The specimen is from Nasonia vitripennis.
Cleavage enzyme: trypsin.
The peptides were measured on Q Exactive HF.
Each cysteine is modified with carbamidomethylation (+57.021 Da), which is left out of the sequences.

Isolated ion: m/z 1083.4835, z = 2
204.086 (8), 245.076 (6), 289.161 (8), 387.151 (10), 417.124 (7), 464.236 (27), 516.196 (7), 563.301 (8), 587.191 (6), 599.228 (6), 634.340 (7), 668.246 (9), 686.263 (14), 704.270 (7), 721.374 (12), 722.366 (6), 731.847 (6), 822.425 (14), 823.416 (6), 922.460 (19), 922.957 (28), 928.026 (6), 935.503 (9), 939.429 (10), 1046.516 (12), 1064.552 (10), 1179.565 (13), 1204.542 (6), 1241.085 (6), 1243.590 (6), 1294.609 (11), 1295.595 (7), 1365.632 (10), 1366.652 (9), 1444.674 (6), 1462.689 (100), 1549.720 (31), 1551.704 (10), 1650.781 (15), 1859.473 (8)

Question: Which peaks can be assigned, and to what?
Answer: y4 464.236, y5 +V 563.301, y6 +A 634.340, y7 +S 721.374, y8 +T 822.425, y9 +L 935.503, y10 +E 1064.552, y11 +D 1179.565, y12 +D 1294.609, y13 +A 1365.632, y14 +P 1462.689, y14(2+) 731.847, y15 +S 1549.720, y16 +T 1650.781, b4 387.151, b5 +E 516.196, b7 +TS 704.270, y10-18 1046.516, y14-18 1444.674, y18-17(2+) 939.429, b6-18 599.228, b7-18 686.263, DE internal 245.076, GDDE internal 417.124

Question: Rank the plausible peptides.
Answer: VGDDETSPADDELTSAVSTEK (confident)

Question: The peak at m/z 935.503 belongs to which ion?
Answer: The peak at m/z 935.503 is y9: the last 9 residues (LTSAVSTEK), charge 1+.

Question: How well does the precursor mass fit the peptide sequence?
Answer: The m/z should be 1083.4820 in theory, so the error is +1.3 ppm.

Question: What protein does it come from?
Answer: VWFC domain-containing protein (A0A7M7IMN5), residues 519 to 539; number of other genes with the same peptide: 1.